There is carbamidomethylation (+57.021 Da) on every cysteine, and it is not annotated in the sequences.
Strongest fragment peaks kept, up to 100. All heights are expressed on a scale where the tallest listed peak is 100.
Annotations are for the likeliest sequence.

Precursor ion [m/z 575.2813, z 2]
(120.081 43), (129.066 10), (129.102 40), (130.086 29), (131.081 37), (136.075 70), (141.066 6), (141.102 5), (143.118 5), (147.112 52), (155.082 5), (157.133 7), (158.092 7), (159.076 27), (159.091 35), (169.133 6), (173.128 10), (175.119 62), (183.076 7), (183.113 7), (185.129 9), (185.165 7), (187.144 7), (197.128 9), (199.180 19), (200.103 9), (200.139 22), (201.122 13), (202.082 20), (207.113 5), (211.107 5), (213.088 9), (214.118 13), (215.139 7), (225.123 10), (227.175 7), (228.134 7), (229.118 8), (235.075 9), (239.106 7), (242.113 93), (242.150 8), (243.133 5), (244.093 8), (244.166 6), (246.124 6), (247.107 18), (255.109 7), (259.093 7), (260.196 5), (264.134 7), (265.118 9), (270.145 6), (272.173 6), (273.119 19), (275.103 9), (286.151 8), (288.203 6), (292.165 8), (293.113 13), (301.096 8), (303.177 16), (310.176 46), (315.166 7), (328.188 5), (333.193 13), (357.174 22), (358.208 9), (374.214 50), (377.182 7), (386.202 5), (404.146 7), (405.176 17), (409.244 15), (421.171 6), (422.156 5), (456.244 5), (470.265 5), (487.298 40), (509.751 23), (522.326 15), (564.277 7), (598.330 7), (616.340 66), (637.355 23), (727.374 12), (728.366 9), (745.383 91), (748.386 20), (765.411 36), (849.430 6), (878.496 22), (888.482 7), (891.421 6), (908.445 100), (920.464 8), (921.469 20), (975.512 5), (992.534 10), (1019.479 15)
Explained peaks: 908.445 is y7, 242.113 is b2, 745.383 is y6, 136.075 is imm(Y), 616.340 is y5, 175.119 is y1, 374.214 is y3, 487.298 is y4, 509.751 is y8-H2O^2, 405.176 is b3, 303.177 is y2, 1019.479 is y8-NH3, 293.113 is YE internal, 214.118 is a2, 727.374 is y6-H2O, 225.123 is EI-H2O internal, 185.129 is IA internal, 265.118 is YE-CO internal, 200.103 is AQ internal, 275.103 is YE-H2O internal, 286.151 is y2-NH3, 157.133 is IA-CO internal, 215.139 is EI-CO internal, 158.092 is y1-NH3, 259.093 is EE internal, 404.146 is YEE-H2O internal, 598.330 is y5-H2O, 377.182 is a3, 421.171 is QYE internal, 891.421 is y7-NH3, 243.133 is EI internal, 422.156 is YEE internal
Best hit: (+42.01)-AQYEEIAQR (90%)
Modified residues: acetylation on the N-terminus; Formula: C49H76N14O18; Theoretical neutral mass: 1148.5462 Da; Precursor mass error: +1.6 ppm; Cleavages seen: 7 of 8; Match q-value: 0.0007; Residues the ladder does not order: A1-Q2

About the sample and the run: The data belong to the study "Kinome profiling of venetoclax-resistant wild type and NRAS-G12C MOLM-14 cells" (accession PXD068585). The biological material was derived from Homo sapiens. Sample details: strain: MOLM-14; material: cells; genotype: NRAS G12C; extract: multiplexed kinase inhibitor bead enrichment. The peptides come from proteins digested with trypsin. Instrument and fragmentation method: Q Exactive HF, HCD.